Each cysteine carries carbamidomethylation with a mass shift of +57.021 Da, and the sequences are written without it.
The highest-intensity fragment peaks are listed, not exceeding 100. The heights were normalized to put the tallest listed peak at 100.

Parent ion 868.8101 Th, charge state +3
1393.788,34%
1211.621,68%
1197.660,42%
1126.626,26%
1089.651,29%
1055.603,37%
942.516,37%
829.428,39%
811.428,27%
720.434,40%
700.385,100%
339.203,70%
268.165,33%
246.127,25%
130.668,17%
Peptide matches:
- CLMSPVKPQGIPVAALLEPDEVLK - 0.90
Modified residues: only the fixed ones
Formula: C117H198N28O34S2
Calculated mass: 2603.4067 Da
Mass error: +0.7 ppm
Explained intensity: 86%
Cleavages seen: 7 of 23
Observed mass: 2603.408 Da
Matched peaks:
- 700.385: y6
- 829.428: y7
- 942.516: y8
- 1055.603: y9
- 1126.626: y10
- 1197.660: y11
- 1393.788: y13
- 1211.621: b11
- 811.428: y7-H2O
- 246.127: a2
- 268.165: internal GIP
- 339.203: internal PVAA

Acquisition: The sample was obtained from Homo sapiens. Sample details: strain: HepG2; material: cell lysate; extract: anti-Flag pull-down; time: 24 h after adenovirus. The protein sample was treated with trypsin for digestion. The peptide ions were fragmented by HCD; the mass spectrometer was Orbitrap Fusion.